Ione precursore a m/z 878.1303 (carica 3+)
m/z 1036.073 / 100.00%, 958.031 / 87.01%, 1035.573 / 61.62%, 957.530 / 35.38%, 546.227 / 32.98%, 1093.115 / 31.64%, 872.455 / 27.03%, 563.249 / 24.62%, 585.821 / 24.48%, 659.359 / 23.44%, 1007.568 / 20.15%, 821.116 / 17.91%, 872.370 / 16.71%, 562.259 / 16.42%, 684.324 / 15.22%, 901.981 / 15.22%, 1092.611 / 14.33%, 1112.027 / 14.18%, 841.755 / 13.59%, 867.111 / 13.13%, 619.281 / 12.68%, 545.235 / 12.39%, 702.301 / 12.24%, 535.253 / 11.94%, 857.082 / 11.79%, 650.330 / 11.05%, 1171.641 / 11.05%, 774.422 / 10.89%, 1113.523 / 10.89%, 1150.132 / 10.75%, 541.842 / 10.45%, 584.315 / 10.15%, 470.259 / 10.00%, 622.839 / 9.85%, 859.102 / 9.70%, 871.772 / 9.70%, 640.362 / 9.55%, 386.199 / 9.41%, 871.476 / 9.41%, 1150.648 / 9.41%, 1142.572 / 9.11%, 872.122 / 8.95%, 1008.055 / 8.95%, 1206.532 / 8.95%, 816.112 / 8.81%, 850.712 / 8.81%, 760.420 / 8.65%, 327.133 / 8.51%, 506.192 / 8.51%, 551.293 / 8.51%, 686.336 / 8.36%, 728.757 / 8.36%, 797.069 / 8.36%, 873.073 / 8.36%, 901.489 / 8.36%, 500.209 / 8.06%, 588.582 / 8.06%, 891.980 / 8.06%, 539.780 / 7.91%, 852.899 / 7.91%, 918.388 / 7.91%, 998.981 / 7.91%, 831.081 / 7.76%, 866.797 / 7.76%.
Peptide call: GNYNLGVLEQ(+0.98)IIFPEIDIDKVNK [0.80]
Precursor neutral mass: 2631.369 Da
Peak identities: 545.235 -> b5-NH3, 562.259 -> b5, 585.821 -> y10 2+, 619.281 -> b6, 659.359 -> y11 2+, 821.116 -> y21 3+, 872.122 -> prec-H2O 3+, 872.455 -> prec-NH3 3+, 901.489 -> y15 2+, 958.031 -> y16 2+, 1007.568 -> y17 2+, 1036.073 -> y18 2+, 1092.611 -> y19 2+, 1093.115 -> y19 2+ 13C

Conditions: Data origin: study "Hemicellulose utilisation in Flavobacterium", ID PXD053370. The sample is from Flavobacterium sp. F52. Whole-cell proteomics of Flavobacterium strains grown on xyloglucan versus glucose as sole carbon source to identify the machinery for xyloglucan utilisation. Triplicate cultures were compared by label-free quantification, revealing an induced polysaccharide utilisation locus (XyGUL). Protease: trypsin. MS/MS acquired on Orbitrap Fusion.